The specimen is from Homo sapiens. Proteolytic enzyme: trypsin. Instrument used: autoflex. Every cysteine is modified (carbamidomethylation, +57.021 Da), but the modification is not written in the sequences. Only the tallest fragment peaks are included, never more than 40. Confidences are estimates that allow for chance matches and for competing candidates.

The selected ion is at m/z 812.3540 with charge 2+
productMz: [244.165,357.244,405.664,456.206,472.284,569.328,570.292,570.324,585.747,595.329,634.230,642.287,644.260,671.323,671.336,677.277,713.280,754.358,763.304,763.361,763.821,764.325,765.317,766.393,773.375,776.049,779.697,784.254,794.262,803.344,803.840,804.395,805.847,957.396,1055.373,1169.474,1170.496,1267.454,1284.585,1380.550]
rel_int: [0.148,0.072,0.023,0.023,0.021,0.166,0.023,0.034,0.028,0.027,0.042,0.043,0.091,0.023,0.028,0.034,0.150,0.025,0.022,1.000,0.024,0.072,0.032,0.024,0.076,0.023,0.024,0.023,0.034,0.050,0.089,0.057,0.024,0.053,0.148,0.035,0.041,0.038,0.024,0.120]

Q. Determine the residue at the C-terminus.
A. The residue is lysine (K).

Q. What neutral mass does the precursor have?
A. The m/z less the proton mass (1.00728), all multiplied by 2, is 1622.693 Da.

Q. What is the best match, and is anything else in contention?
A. RDENES[+79.9663]PFPDIPK
Probability: 99%
Not ruled out: none

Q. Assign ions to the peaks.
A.
y2 244.165
y3 357.244
y4 472.284
y5 569.328
b5 644.260
b8 1055.373
b10 1267.454
b10^2 634.230
b11 1380.550
b6-H3PO4 713.280
b7-H3PO4^2 405.664
b8-H3PO4 957.396
b10-H3PO4 1169.474
p-H3PO4^2 763.361
p-H2O^2 803.344
p-NH3^2 803.840
PFPDI internal 570.292

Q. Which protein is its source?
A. Protein mono-ADP-ribosyltransferase PARP4 (PARP4, Q9UKK3), residues 1181 to 1193.